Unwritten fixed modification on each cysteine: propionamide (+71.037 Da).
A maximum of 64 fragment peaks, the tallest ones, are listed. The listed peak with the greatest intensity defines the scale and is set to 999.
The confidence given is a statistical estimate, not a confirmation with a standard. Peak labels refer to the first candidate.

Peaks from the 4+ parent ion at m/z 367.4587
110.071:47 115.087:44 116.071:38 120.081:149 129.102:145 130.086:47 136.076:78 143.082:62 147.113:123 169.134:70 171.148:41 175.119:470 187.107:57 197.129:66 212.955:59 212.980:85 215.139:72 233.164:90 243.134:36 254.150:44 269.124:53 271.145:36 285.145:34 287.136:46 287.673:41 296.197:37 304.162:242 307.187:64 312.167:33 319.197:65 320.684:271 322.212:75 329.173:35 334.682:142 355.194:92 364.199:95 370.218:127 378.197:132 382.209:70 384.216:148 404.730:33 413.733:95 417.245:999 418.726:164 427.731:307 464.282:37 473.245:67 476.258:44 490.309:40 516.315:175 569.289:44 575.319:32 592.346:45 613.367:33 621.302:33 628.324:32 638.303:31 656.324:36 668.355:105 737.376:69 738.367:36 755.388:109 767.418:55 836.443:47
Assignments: 175.119 = y1+; 304.162 = y2+; 417.245 = y3+; 516.315 = y4+; 613.367 = y5+; 307.187 = y5++; 569.289 = b5+; 285.145 = b5++; 668.355 = b6+; 334.682 = b6++; 767.418 = b7+; 384.216 = b7++; 427.731 = b8++; 476.258 = b9++; 287.136 = y2-NH3+; 836.443 = b8-H2O+; 418.726 = b8-H2O++; 169.134 = internal PV-CO; 187.107 = internal VS; 197.129 = internal PV; 215.139 = internal LE-CO; 243.134 = internal LE; 110.071 = imm. H
Candidate sequences:
1. KHGM[+15.9949]VVVSPVLER - 0.99
Molecular formula: C64H111N19O18S
Mass error: -1.2 ppm
Matched intensity: 55%
Bonds covered: 8 of 12
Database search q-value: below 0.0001
Protein match: Beta-ureidopropionase 1 (UPB1, A0A3Q1MFR9)
Protein's organism: Bos taurus
Observed mass: 1465.806 Da
Stretches of unproven order: K1-V5

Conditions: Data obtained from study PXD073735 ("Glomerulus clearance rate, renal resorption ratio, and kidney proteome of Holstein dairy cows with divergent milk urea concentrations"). The sample was sourced from Bos taurus. Experimental condition: strain: German Holstein; material: kidney cortex and medulla; medium: total mixed ration, 15% crude protein. Digestion of the proteins employed trypsin. Data were collected on Q Exactive HF.